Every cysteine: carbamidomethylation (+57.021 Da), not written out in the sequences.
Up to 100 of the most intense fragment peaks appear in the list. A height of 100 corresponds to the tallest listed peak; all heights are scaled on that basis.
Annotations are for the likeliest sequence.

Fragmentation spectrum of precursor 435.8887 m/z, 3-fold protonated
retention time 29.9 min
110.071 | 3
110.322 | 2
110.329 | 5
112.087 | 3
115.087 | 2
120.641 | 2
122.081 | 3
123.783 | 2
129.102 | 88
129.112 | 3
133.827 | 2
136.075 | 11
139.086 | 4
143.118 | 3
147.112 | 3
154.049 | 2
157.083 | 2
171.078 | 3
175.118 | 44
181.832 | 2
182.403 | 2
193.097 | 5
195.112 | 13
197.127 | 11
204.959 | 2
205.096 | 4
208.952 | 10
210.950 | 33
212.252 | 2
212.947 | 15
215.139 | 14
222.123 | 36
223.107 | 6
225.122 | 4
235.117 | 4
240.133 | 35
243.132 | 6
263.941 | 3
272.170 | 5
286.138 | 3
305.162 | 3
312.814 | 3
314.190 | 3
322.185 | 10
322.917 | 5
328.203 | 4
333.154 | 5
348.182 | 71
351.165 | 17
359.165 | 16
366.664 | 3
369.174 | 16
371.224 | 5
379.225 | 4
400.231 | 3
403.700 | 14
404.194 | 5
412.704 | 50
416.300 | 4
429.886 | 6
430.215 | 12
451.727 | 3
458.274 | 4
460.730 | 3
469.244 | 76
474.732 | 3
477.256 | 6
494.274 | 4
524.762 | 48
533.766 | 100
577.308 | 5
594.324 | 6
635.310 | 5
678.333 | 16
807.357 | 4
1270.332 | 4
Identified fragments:
* 175.12 = y1
* 348.18 = y5(2+)
* 412.70 = y6(2+)
* 469.24 = y7(2+)
* 533.77 = y8(2+)
* 240.13 = b2
* 369.17 = b3
* 314.19 = y2-17
* 477.26 = y3-17
* 678.33 = y5-17
* 403.70 = y6-18(2+)
* 404.19 = y6-17(2+)
* 460.73 = y7-17(2+)
* 524.76 = y8-18(2+)
* 222.12 = b2-18
* 223.11 = b2-17
* 351.17 = b3-18
* 429.89 = precursor-18(3+)
* 430.22 = precursor-17(3+)
* 215.14 = int. EL-28
* 225.12 = int. EL-18
* 243.13 = int. EL
* 112.09 = R-17 immonium
* 129.11 = R immonium
* 136.08 = Y immonium
Candidate peptides:
1) (pyro)-QKELESNYRR	99%
Mods: cyclisation to pyroglutamate on the N-terminus
Elemental formula: C55H88N18O19
Calculated mass: 1304.6473 Da
Mass error: -2.3 ppm
Cleavages seen: 5 of 9
From protein: Protein OS-9 (OS9, Q13438)
Residues: 640-649
Organism: Homo sapiens
Measured neutral mass: 1304.644 Da
Residues the ladder does not order: Q1-K2, S6-R9

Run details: The sample derives from Homo sapiens. Protein cleavage by trypsin. Fragmentation | HCD.